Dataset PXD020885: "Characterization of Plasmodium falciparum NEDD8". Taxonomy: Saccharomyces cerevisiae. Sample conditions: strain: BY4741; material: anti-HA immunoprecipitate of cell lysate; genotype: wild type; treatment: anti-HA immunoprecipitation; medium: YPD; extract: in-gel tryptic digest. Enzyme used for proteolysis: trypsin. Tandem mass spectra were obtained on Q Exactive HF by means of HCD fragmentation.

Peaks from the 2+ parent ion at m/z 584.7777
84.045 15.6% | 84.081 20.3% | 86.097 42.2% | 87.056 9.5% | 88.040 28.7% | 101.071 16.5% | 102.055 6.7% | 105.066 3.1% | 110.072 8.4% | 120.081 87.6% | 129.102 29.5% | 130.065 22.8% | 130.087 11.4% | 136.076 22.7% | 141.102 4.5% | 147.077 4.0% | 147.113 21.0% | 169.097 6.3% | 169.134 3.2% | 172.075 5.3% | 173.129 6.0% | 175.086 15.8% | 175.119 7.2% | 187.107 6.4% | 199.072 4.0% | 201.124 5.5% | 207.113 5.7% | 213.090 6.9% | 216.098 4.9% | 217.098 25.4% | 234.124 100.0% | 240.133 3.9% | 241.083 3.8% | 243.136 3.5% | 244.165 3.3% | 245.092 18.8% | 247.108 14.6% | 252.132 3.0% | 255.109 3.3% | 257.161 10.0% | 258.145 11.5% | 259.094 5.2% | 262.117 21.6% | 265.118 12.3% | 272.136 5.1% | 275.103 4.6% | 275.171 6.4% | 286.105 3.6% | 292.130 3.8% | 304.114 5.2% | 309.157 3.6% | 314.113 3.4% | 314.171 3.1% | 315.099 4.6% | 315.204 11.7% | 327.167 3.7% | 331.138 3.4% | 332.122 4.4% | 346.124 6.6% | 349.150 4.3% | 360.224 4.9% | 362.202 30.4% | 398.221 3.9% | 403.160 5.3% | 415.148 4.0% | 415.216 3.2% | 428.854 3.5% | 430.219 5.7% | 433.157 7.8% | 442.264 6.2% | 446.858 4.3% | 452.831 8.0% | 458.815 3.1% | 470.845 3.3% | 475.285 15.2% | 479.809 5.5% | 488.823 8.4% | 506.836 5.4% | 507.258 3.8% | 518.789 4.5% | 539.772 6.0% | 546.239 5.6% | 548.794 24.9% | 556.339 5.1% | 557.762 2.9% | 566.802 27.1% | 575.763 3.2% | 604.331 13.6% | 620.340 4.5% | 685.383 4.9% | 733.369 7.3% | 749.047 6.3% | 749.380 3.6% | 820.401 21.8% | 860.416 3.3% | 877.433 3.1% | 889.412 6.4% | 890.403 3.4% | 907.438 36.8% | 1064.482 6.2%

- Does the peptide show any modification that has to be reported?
  No modifications to list.

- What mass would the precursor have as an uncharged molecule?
  Using (m/z − 1.00728) × 2, the mass is 1167.541 Da.

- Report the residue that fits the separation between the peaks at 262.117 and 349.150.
  The two peaks differ by 87.033; this matches serine (S), residue mass 87.032.

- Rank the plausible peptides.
  * NFSSEELSQK (99%)

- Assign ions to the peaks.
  {"imm E-H2O": 84.045, "imm K-NH3": 84.081, "imm L/I": 86.097, "a1": 87.056, "imm Q": 101.071, "imm E": 102.055, "imm F": 120.081, "y1-H2O": 129.102, "y1-NH3": 130.087, "y1": 147.113, "LS-CO internal": 173.129, "LS internal": 201.124, "SQ internal": 216.098, "a2": 234.124, "EE-H2O internal": 241.083, "EL internal": 243.136, "b2-NH3": 245.092, "y2-H2O": 257.161, "y2-NH3": 258.145, "EE internal": 259.094, "b2": 262.117, "y2": 275.171, "SSE-H2O internal": 286.105, "SSE internal": 304.114, "b3-H2O": 331.138, "b3-NH3": 332.122, "SEE internal": 346.124, "b3": 349.150, "y3": 362.202, "SSEE internal": 433.157, "y4": 475.285, "parent-H2O²⁺": 575.763, "y5": 604.331, "y6": 733.369, "y7": 820.401, "y8-H2O": 889.412, "y8-NH3": 890.403, "y8": 907.438}

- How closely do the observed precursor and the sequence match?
  Against the calculated m/z of 584.7777, the error is +0.1 ppm.

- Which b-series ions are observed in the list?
  b2 and b3.